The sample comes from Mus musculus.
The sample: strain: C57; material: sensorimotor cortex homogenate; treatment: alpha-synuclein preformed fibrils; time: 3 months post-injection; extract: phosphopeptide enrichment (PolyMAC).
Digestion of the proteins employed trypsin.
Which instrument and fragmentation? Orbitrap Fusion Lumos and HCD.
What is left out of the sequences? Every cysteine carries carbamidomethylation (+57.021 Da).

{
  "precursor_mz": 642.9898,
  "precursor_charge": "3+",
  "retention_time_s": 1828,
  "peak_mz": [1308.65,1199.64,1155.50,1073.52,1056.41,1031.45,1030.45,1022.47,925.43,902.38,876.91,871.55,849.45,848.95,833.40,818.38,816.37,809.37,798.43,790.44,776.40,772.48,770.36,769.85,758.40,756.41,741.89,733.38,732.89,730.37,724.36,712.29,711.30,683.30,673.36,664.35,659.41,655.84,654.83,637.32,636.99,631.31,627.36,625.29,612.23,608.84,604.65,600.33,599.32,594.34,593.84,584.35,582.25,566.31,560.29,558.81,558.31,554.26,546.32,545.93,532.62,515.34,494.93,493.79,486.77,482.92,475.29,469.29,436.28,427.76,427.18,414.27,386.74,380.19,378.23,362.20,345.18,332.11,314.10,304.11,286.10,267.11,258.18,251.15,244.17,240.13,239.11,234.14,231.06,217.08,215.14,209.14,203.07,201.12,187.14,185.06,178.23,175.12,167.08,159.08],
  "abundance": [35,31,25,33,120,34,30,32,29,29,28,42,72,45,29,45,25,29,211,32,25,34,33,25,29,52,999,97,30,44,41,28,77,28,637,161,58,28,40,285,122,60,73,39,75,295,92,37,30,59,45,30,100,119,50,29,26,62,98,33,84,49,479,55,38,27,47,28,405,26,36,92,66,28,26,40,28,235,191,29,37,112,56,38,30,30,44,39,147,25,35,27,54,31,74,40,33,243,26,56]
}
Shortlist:
* DDTLHETEDVKEAIRR [very high]
PTMs: none; Chemical formula: C79H131N25O31; Intensity explained: 69%; Bonds covered: 12 of 15; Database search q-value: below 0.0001; Protein's organism: Mus musculus; Residues the ladder does not order: K11-E12, A13-R15
Peak assignments: 175.12 y1, 515.34 y4, 258.18 y4^2, 772.48 y6, 386.74 y6^2, 871.55 y7, 436.28 y7^2, 493.79 y8^2, 558.31 y9^2, 608.84 y10^2, 673.36 y11^2, 741.89 y12^2, 798.43 y13^2, 532.62 y13^3, 848.95 y14^2, 566.31 y14^3, 604.65 y15^3, 231.06 b2, 332.11 b3, 582.25 b5, 711.30 b6, 1056.41 b9, 627.36 y5-NH3, 378.23 y6-NH3^2, 427.76 y7-NH3^2, 1199.64 y10-NH3, 664.35 y11-H2O^2, 732.89 y12-H2O^2, 733.38 y12-NH3^2, 314.10 b3-H2O, 427.18 b4-H2O, 203.07 a2, 304.11 a3, 683.30 a6, 636.99 prec-H2O^3, 637.32 prec-NH3^3, 187.14 internal-TL-CO, 215.14 internal-TL, 217.08 internal-DT, 239.11 internal-HE-CO, 251.15 internal-LH, 267.11 internal-HE, 380.19 internal-LHE, 558.81 y9^2 13C, 849.45 y14^2 13C